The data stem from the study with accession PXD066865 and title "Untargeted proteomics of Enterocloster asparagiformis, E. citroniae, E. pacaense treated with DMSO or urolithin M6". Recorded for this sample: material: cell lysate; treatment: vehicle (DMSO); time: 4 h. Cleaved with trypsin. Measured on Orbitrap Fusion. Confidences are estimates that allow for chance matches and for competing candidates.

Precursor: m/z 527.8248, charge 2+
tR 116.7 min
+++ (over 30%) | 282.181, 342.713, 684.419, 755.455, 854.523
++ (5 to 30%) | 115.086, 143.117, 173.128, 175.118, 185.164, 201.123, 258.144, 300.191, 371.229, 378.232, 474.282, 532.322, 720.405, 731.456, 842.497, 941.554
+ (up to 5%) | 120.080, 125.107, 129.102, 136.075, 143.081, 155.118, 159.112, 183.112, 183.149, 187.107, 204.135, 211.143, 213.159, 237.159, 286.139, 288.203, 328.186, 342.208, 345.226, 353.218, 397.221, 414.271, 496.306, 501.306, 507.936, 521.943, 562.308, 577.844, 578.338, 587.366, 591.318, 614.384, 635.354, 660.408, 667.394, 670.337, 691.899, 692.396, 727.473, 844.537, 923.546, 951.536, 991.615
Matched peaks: 159.11 [internal-SV-CO] | 173.13 [a2] | 175.12 [y1] | 183.11 [b2-H2O] | 183.15 [internal-PL-CO] | 187.11 [internal-SV] | 201.12 [b2] | 211.14 [internal-PL] | 258.14 [internal-SVA] | 282.18 [b3-H2O] | 288.20 [y2] | 300.19 [b3] | 342.71 [y5^2+] | 353.22 [b4-H2O] | 371.23 [b4] | 378.23 [y6^2+] | 397.22 [internal-PLW] | 474.28 [y3] | 587.37 [y4] | 667.39 [y5-NH3] | 684.42 [y5] | 755.46 [y6] | 854.52 [y7] | 923.55 [y8-H2O] | 941.55 [y8]
Plausible peptides:
1. LSVAPLWLR, probability 99%
PTMs: none
Calculated mass: 1053.6335 Da
Precursor error: +1.5 ppm
Share of listed intensity explained: 77%
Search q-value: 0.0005
Neutral mass: 1053.635 Da
Looks chimeric with: VLDLLSPIGK [z=2] - 204.14 [y2] | 213.16 [b2] | 328.19 [b3] | 414.27 [y4] | 501.31 [y5] | 614.38 [y6] | 727.47 [y7] | 842.50 [y8]